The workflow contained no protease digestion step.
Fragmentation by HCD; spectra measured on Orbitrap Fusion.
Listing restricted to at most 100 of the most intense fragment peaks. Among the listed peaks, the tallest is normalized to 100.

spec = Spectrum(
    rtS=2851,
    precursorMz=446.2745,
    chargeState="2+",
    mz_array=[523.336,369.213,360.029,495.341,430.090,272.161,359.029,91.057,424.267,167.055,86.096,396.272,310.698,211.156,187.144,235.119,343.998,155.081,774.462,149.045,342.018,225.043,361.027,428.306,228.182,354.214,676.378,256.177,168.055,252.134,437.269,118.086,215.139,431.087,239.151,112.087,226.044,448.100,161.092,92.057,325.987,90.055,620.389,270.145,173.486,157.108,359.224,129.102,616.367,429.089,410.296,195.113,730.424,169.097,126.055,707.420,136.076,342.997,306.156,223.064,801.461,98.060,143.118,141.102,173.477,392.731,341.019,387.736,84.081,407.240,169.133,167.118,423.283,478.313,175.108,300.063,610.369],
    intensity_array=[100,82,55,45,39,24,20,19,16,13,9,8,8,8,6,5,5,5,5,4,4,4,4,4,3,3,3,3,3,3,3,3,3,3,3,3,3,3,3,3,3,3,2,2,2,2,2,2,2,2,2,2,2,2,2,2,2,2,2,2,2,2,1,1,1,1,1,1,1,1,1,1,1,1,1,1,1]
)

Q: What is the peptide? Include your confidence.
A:
1. RVPAVPPGV | confident, 99%

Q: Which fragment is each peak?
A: 523.34 [b5] | 369.21 [y4] | 495.34 [a5] | 272.16 [y3] | 424.27 [b4] | 396.27 [a4] | 310.70 [b6^2] | 155.08 [internal PG] | 774.46 [b8] | 228.18 [a2] | 256.18 [b2] | 252.13 [internal PPG] | 437.27 [p-18^2] | 118.09 [y1] | 239.15 [b2-17] | 112.09 [imm. R-17] | 620.39 [b6] | 359.22 [b7^2] | 195.11 [internal PP] | 169.10 [internal PA] | 141.10 [internal PA-28] | 387.74 [b8^2] | 407.24 [b4-17] | 167.12 [internal PP-28] | 175.11 [y2]